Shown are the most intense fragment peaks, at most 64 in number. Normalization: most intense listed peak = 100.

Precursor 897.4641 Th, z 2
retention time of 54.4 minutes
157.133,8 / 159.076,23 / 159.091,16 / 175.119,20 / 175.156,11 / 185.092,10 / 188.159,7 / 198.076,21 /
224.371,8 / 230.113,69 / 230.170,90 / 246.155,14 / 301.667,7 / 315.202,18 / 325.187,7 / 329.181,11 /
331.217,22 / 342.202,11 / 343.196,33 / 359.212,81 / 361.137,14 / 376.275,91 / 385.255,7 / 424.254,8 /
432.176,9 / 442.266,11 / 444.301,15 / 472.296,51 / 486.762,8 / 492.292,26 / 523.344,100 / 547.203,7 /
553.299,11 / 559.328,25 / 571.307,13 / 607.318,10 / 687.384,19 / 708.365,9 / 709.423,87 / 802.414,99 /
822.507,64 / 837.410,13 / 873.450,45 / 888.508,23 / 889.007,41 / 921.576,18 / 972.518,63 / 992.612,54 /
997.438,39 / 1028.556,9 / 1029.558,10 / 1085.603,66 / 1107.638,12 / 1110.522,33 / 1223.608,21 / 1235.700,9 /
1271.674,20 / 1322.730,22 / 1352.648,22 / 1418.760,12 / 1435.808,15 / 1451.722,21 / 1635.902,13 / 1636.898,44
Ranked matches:
* SAAIVELLC[Carbamidomethyl]ETDFVAR (confidence 99%)
Monoisotopic mass: 1792.9029 Da | Bonds covered: 13 of 15 | Protein match: Elongation factor Ts (tsf, A0A6P1ZKE4) | Residues: 70-85 | Residues the ladder does not order: S1-A2, F13-V14
Peak identities:
157.133,8 n/a / 159.076,23 b2 / 159.091,16 n/a / 175.119,20 y1 / 175.156,11 n/a / 185.092,10 n/a / 188.159,7 n/a / 198.076,21 n/a /
224.371,8 n/a / 230.113,69 b3 / 230.170,90 n/a / 246.155,14 y2 / 301.667,7 n/a / 315.202,18 a4 / 325.187,7 b4-H2O / 329.181,11 n/a /
331.217,22 n/a / 342.202,11 int IVE / 343.196,33 b4 / 359.212,81 n/a / 361.137,14 n/a / 376.275,91 n/a / 385.255,7 n/a / 424.254,8 b5-H2O /
432.176,9 n/a / 442.266,11 b5 / 444.301,15 n/a / 472.296,51 n/a / 486.762,8 n/a / 492.292,26 y4 / 523.344,100 n/a / 547.203,7 n/a /
553.299,11 b6-H2O / 559.328,25 n/a / 571.307,13 b6 / 607.318,10 y5 / 687.384,19 n/a / 708.365,9 y6 / 709.423,87 n/a / 802.414,99 n/a /
822.507,64 n/a / 837.410,13 y7 / 873.450,45 n/a / 888.508,23 n/a / 889.007,41 n/a / 921.576,18 n/a / 972.518,63 n/a / 992.612,54 n/a /
997.438,39 y8 / 1028.556,9 n/a / 1029.558,10 n/a / 1085.603,66 n/a / 1107.638,12 n/a / 1110.522,33 y9 / 1223.608,21 y10 / 1235.700,9 n/a /
1271.674,20 n/a / 1322.730,22 n/a / 1352.648,22 y11 / 1418.760,12 n/a / 1435.808,15 n/a / 1451.722,21 y12 / 1635.902,13 n/a / 1636.898,44 n/a

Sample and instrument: Sample origin: Oceanidesulfovibrio marinus. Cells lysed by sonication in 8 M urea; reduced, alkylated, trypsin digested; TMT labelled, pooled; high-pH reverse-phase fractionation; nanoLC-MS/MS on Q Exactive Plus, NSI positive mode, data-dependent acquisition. The sample: run type: fraction series; strain: CS1; material: cells. The protease used was trypsin. Instrument and fragmentation method: Q Exactive Plus, HCD.